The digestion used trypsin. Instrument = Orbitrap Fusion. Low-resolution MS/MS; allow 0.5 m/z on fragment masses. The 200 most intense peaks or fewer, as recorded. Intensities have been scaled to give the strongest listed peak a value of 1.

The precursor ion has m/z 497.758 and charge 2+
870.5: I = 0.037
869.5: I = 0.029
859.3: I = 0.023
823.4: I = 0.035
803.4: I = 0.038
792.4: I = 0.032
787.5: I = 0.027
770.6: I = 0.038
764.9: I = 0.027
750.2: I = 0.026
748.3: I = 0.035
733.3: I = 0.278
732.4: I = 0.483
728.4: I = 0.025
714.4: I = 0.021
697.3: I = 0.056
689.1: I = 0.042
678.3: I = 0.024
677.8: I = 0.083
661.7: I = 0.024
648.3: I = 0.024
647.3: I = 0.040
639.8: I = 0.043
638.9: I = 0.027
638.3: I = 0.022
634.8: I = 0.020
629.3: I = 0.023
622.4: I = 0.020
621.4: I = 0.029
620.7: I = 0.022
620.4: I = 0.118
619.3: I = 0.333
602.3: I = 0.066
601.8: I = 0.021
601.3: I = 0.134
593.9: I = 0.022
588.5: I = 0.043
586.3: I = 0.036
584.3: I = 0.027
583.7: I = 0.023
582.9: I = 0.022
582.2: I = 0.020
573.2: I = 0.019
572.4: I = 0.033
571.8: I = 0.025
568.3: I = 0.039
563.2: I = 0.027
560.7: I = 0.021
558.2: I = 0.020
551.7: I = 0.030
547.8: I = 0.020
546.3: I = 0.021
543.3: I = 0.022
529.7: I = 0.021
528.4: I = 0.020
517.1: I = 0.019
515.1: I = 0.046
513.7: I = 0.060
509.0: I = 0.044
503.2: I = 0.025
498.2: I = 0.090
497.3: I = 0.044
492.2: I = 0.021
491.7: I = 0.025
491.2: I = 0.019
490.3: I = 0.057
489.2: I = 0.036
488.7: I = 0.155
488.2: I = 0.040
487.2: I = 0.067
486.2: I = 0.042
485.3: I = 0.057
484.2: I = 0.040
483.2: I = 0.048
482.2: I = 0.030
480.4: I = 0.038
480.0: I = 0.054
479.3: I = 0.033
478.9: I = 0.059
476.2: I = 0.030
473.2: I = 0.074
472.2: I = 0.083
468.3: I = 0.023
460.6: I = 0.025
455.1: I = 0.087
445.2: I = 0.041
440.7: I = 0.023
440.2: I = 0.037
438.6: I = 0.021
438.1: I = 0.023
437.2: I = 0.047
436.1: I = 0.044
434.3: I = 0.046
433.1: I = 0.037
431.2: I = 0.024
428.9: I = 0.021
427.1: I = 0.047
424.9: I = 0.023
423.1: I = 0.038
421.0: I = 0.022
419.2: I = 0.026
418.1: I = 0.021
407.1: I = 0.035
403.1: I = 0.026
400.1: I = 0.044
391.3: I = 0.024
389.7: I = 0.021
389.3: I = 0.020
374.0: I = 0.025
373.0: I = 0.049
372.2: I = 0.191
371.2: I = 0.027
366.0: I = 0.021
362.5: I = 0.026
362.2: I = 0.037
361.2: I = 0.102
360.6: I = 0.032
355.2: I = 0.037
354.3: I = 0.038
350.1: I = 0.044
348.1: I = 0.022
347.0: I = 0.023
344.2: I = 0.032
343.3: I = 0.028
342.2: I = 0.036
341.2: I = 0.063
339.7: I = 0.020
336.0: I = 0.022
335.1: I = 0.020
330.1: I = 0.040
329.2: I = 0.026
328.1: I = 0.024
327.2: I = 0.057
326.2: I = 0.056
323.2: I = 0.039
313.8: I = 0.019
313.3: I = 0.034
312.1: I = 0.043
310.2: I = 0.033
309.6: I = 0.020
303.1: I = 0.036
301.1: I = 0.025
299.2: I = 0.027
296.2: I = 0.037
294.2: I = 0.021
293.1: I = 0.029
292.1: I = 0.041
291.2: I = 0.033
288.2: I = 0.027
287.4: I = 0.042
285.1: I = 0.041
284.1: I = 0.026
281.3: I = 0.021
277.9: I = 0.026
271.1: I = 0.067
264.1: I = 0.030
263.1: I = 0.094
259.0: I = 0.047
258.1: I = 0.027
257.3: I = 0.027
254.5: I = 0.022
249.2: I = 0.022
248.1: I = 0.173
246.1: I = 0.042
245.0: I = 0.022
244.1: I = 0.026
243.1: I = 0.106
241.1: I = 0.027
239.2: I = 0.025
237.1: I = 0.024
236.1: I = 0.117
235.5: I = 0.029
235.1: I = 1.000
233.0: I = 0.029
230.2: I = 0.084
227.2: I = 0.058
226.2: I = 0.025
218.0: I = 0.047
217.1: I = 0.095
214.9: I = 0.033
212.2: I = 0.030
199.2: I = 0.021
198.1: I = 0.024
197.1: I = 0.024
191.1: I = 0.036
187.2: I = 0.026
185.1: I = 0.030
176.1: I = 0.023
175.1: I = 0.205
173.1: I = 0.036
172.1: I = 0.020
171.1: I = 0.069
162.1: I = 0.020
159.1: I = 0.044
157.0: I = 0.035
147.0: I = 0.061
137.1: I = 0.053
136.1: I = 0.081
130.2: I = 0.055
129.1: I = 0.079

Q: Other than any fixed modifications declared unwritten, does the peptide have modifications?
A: No.

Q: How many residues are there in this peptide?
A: 8 amino acid residues.

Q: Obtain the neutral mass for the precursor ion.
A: (m/z − 1.00728) × 2 = 993.501 Da.

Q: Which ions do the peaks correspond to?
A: 248.1 y2, 361.2 y3, 490.3 y4, 619.3 y5, 732.4 y6, 263.1 b2, 230.2 y2-H2O, 472.2 y4-H2O, 601.3 y5-H2O, 235.1 a2, 488.7 parent-H2O++, 491.2 y4 M+1, 620.4 y5 M+1, 733.3 y6 M+1

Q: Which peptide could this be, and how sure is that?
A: DFLEELTK - 99%